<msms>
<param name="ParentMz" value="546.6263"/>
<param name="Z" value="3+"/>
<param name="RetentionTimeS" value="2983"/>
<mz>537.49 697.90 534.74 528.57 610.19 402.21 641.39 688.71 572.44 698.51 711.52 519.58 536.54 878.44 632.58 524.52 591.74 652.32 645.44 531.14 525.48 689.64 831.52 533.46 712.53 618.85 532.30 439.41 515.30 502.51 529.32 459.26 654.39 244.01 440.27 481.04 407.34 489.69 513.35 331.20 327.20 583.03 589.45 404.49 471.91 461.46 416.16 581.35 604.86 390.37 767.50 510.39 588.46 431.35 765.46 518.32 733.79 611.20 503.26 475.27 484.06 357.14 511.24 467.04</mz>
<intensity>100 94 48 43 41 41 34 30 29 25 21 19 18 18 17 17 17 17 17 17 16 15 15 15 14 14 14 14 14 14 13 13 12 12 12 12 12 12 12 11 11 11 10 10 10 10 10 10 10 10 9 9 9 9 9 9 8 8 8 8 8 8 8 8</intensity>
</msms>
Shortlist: {"NELVHTLN[Deamidated]GSGLAVGR": 0.95}
Theoretical neutral mass: 1636.8533 Da
Precursor error: +2.3 ppm
Share of listed intensity explained: 26%
Residues whose order the peaks leave open: N1-E2, V4-L7, N8-S10, V14-R16
Fragment assignments:
- b2, 244.01
- y3, 331.20
- b3, 357.14
- y4, 402.21
- b7^2, 404.49
- y5, 515.30
- y6, 572.44
- b12^2, 618.85
- y13^2, 641.39
- b13^2, 654.39
- y14^2, 697.90
- y9, 831.52

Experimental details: Sample details: organism: groundwater microbial community; material: filtered groundwater biomass; setting: high-CO2 cold-water geyser groundwater; extract: SDS protein extract, in-gel tryptic digest. Protein digestion was performed with trypsin. The spectra come from LTQ Orbitrap Elite, and fragmentation was by CID. Fragment m/z values are accurate only to about 0.5.